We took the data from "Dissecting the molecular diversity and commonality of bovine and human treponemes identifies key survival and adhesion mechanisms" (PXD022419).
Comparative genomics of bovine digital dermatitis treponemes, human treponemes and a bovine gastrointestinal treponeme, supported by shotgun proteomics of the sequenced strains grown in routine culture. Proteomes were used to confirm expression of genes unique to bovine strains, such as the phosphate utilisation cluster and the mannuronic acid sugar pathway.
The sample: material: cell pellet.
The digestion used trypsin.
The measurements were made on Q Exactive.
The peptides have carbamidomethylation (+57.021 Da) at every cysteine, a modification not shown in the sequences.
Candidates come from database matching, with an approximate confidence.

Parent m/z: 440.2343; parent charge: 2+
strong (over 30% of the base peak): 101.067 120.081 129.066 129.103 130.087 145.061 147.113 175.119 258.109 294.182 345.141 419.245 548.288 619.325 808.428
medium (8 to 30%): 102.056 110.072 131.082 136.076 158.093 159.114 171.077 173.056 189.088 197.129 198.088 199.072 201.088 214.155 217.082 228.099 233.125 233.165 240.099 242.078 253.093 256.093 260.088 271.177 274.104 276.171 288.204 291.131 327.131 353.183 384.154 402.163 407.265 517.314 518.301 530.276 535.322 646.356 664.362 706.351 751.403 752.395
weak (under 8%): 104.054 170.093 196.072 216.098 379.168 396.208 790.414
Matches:
  AGSEQIFK [confident, 99%]
Cleavages seen: 7 of 7
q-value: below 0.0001
Neutral mass: 878.454 Da
Assigned peaks: 102.056 immonium E, 120.081 immonium F, 129.066 b2, 129.103 y1-H2O, 130.087 y1-NH3, 145.061 internal GS, 147.113 y1, 189.088 internal SE-CO, 198.088 b3-H2O, 199.072 internal SE-H2O, 216.098 b3, 217.082 internal SE, 240.099 internal EQ-H2O, 256.093 internal GSE-H2O, 258.109 internal EQ, 274.104 internal GSE, 276.171 y2-H2O, 294.182 y2, 327.131 b4-H2O, 345.141 b4, 396.208 y7-NH3(2+), 402.163 internal GSEQ, 407.265 y3, 517.314 y4-H2O, 518.301 y4-NH3, 535.322 y4, 646.356 y5-H2O, 664.362 y5, 751.403 y6, 790.414 y7-H2O, 808.428 y7
Probable second peptide in the scan: DGSAEMLR [z=2] - 173.056 b2, 175.119 y1, 260.088 b3, 288.204 y2, 419.245 y3, 548.288 y4, 619.325 y5